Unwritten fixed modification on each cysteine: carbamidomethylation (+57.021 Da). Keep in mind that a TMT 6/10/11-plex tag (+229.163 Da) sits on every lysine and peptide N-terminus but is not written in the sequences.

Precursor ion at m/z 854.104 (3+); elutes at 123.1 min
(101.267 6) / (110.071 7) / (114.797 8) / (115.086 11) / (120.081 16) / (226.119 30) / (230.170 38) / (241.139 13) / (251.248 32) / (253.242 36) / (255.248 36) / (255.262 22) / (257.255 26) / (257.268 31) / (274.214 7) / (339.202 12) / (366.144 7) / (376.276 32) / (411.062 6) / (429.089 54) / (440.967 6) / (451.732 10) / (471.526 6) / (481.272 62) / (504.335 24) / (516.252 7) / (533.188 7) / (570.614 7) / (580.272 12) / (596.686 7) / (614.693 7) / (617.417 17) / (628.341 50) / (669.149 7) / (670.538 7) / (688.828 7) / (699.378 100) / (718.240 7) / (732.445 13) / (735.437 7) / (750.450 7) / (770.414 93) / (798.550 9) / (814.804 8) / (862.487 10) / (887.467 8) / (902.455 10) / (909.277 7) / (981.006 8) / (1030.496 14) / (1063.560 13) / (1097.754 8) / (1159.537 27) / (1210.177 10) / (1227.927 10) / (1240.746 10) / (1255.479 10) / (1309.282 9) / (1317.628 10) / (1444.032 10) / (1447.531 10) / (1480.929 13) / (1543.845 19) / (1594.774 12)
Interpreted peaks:
376.28: y1 +K
504.34: y2 +Q
617.42: y3 +I
732.45: y4 +D
1063.56: y7 +MAE
481.27: b3 +GGH
241.14: b3++
628.34: b4 +F
699.38: b5 +A
770.41: b6 +A
1030.50: b8 +ME
1159.54: b9 +E
580.27: b9++
226.12: internal PQ
339.20: internal PQL
110.07: imm(H)
120.08: imm(F)
230.17: whole tag
Match: GGHFAAMEEPQLMAEDIQK
Posterior probability: 0.99
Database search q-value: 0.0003
Neutral mass: 2559.290 Da
Residues whose order the peaks leave open: G1-H3, M7-E8, P10-L12, M13-E15

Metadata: The sample derives from Cyprinodon variegatus. The sample: run type: fraction series; material: liver; sex: male; TMT mix: 5 ethinyl estradiol 100 ng/L pools and 5 solvent control (DMSO) pools; time: 7 days exposure. Protease for the digest: trypsin. Instrument used: LTQ Orbitrap Elite.